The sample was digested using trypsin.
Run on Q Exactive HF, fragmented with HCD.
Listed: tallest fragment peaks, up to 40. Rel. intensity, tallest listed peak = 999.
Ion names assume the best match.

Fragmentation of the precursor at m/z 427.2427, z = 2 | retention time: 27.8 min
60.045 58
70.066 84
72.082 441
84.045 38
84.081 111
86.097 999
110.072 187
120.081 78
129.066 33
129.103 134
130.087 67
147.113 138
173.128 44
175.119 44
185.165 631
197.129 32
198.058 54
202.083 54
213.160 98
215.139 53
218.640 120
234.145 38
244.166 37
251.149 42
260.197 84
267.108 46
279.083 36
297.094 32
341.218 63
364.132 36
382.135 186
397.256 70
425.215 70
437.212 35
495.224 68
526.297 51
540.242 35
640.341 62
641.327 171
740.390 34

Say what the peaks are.
147.113 y1, 260.197 y2, 397.256 y3, 526.297 y4, 641.327 y5, 740.390 y6, 213.160 b2, 129.103 y1-H2O, 130.087 y1-NH3, 185.165 a2, 251.149 HL internal, 267.108 EH internal, 382.135 DEH internal, 495.224 DEHL internal, 72.082 immonium V, 84.045 immonium E-H2O, 84.081 immonium K-NH3, 86.097 immonium L/I, 110.072 immonium H

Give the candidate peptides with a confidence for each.
LVDEHLK (99%)

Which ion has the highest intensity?
The peak at m/z 86.097 is assigned to immonium L/I, which represents the immonium ion of leucine or isoleucine.

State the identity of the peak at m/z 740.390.
Ion: y6. m/z: 740.390. Corresponds to the last 6 residues (VDEHLK), charge 1+.